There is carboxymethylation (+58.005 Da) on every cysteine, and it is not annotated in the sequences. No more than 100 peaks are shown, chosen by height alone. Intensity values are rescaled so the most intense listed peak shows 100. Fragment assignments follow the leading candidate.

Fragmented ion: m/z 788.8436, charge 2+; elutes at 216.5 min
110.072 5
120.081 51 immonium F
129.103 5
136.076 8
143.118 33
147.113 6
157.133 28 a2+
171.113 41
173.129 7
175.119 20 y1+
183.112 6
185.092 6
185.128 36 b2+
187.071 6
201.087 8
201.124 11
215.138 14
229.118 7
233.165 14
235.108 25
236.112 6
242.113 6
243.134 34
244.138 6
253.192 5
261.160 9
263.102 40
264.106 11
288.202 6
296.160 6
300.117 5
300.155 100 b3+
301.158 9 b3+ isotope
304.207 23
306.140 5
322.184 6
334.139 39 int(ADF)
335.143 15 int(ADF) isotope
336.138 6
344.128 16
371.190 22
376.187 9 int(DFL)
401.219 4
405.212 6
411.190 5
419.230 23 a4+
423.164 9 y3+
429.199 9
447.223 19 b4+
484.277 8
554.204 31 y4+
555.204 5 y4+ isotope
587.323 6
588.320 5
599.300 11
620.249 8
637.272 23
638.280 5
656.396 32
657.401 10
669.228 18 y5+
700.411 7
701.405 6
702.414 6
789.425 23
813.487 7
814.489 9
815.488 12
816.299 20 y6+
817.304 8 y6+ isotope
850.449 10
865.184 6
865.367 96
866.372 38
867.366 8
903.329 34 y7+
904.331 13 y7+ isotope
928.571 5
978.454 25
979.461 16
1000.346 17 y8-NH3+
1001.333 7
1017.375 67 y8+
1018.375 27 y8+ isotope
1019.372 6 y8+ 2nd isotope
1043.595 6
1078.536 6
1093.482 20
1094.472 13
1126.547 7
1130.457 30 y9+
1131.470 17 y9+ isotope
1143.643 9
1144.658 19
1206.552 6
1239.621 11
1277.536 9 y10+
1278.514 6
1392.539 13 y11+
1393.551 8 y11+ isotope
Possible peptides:
1. IADFLNSFDMSCR 0.99
Molecular formula: C67H101N17O23S2 | Calculated monoisotopic mass: 1575.6698 Da | Matched intensity: 42% | Bonds covered: 10 of 12 | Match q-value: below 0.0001 | Source protein: Protein BRICK1 (BRK1, F7DVE2) | Protein's organism: Callithrix jacchus | Measured neutral mass: 1575.673 Da | Order not fixed by the main ion series: I1-A2, S11-C12

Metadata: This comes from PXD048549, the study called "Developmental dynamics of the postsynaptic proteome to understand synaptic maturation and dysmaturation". The study's record names Callithrix jacchus and Mus musculus. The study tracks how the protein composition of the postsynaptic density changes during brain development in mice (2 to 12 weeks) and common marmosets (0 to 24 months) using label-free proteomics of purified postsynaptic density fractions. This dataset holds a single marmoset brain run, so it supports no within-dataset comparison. Postsynaptic density purified by differential and sucrose gradient centrifugation; reduction, carboxymethylation, desalting, trypsin digestion; nano-LC C18 250 min gradient on Q Exactive HF-X, positive mode, top-10 data-dependent acquisition, label-free quantification. Sample details: health: normal; time: adult; extract: postsynaptic density fraction. Digestion: trypsin. Setup: Q Exactive HF-X, HCD.